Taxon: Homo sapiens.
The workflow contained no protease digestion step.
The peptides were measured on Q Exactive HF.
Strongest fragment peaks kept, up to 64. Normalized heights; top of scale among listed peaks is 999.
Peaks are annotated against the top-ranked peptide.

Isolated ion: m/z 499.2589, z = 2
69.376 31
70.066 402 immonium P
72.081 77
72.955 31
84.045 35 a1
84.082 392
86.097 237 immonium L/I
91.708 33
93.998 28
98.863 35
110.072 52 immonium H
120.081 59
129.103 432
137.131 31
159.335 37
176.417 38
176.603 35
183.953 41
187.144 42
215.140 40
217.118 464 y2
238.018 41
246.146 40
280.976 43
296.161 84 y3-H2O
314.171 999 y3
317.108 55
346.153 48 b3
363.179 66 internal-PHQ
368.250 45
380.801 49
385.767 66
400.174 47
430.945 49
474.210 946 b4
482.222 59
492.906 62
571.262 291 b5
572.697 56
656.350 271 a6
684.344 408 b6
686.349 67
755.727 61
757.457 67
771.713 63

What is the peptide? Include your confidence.
[Gln->pyro-Glu]-QPHQPLPPT 99%

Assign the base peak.
The peak at m/z 314.171 comes from y3, that is, the last 3 residues (PPT), charge 1+.

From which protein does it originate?
Beta-casein (CSN2, P02666, Bos taurus), residues 161 to 169.

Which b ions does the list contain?
b3, b4, b5 and b6.

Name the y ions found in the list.
y2 and y3.